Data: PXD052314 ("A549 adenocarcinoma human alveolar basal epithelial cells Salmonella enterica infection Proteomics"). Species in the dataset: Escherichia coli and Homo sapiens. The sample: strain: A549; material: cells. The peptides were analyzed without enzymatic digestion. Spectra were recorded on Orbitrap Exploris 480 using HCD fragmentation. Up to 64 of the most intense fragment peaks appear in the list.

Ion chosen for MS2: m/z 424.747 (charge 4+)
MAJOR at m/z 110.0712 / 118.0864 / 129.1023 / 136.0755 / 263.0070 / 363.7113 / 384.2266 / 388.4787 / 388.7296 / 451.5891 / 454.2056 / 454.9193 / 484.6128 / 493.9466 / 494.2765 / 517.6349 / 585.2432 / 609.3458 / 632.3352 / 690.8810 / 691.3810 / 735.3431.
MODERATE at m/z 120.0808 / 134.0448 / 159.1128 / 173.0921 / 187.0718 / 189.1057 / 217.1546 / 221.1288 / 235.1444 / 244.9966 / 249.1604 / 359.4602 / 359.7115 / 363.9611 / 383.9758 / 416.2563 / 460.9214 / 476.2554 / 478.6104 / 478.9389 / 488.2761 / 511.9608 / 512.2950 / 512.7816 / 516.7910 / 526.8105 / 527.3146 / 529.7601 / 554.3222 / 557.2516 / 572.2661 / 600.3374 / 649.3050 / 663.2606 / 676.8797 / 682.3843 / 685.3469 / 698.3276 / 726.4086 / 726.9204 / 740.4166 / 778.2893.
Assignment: ERLKHRPDGKYVVV (90%)
Mods: none
Theoretical neutral mass: 1694.9580 Da
Share of listed intensity explained: 23%
Cleavages seen: 5 of 13
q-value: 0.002
Protein match: C-1-tetrahydrofolate synthase, cytoplasmic (MTHFD1, P11586)
Measured neutral mass: 1694.959 Da
Fragment matches: immonium Y at 136.08, y1 at 118.09, b10^2+ at 609.35, immonium H at 110.07, b11^2+ isotope at 691.38, b11^2+ at 690.88, b12^3+ isotope at 494.28, b12^3+ at 493.95, b11^3+ at 460.92, b8^2+ at 516.79, b12^2+ at 740.42, y2 at 217.15, b10-18^2+ at 600.34